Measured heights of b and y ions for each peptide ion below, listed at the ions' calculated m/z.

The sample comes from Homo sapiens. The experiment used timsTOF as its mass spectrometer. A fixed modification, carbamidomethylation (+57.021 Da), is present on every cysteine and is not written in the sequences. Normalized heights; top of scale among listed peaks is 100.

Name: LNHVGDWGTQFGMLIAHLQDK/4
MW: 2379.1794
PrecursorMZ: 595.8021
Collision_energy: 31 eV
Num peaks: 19
320.674 88 y5(2+)
365.193 41 b3
390.198 52 y3
464.262 32 b4
469.277 97 y8(2+)
490.733 79 b9(2+)
503.282 54 y4
521.283 23 b5
563.308 100 y10(2+)
636.310 37 b6
636.842 47 y11(2+)
640.341 33 y5
711.378 52 y6
751.395 81 y13(2+)
822.389 78 b7
824.462 18 y7
879.411 45 b8
937.547 28 y8
1125.609 33 y10

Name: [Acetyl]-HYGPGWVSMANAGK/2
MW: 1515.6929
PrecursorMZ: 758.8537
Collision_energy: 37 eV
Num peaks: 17
343.140 100 b2
389.214 34 y4
400.162 26 b3
460.251 21 y5
554.236 32 b5
591.292 11 y6
678.324 17 y7
740.315 29 b6
777.392 26 y8
839.383 25 b7
926.416 19 b8
963.472 11 y9
1020.493 18 y10
1057.456 17 b9
1117.546 28 y11
1174.567 33 y12
1337.631 20 y13

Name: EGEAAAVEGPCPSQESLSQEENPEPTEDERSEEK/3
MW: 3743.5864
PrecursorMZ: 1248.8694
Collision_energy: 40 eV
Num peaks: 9
628.294 61 b7
757.336 40 b8
1219.544 51 y10
1383.584 49 b14
1466.125 55 y25(2+)
1494.636 86 y26(2+)
1559.682 75 y13
1644.210 100 y29(2+)
1679.729 53 y30(2+)

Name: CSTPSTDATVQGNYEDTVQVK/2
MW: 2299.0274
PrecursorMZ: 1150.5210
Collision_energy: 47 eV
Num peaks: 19
248.070 58 b2
349.118 31 b3
374.240 55 y3
533.202 46 b5
574.356 43 y5
634.250 38 b6
749.277 46 b7
818.425 100 y7
820.314 42 b8
981.489 29 y8
1020.430 24 b10
1095.532 19 y9
1148.489 50 b11
1152.553 39 y10
1205.510 29 b12
1280.612 27 y11
1379.680 47 y12
1480.728 34 y13
1551.765 18 y14